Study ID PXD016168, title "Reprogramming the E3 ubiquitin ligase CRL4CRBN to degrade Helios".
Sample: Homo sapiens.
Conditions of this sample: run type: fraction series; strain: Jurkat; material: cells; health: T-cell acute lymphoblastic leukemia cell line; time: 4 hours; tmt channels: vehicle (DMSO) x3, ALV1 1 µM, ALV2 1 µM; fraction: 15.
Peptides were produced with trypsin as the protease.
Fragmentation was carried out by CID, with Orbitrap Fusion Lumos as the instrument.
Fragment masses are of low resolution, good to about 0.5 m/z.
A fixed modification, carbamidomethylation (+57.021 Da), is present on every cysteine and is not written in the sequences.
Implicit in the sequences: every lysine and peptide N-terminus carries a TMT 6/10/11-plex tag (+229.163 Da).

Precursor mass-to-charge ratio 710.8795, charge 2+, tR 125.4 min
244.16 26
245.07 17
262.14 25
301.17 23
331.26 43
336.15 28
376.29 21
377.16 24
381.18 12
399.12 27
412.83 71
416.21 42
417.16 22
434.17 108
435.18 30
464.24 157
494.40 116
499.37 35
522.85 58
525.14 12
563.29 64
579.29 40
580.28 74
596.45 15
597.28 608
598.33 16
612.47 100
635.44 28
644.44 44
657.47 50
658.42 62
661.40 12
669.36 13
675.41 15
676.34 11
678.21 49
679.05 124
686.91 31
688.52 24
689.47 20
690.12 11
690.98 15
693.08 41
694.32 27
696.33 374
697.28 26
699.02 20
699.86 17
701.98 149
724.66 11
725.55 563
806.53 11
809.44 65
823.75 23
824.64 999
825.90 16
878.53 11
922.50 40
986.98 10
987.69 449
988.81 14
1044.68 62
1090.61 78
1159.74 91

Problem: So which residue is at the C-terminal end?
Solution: That is aspartate (D).

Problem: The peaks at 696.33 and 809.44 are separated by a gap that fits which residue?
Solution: A gap of 113.11 fits leucine or isoleucine (L/I), residue mass 113.08.

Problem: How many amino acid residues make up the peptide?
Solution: 11 amino acid residues.

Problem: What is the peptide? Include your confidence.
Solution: TPALIVYGDQD, 0.99

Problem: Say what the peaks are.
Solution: b6 (824.64); y5 (597.28); b5 (725.55); b7 (987.69); y6 (696.33); precursor-H2O 2+ (701.98); y4 (434.17); b4 (612.47); b9 (1159.74); y10 (1090.61); y5-NH3 (580.28); y7 (809.44); b8 (1044.68); b1 (331.26); y4-H2O (416.21); y8 (922.50); y5-H2O (579.29); b3 (499.37); y4 isotope (435.18); y6 isotope (697.28); y2-H2O (244.16); y2 (262.14); y3 (377.16); y5 isotope (598.33); b7 isotope (988.81)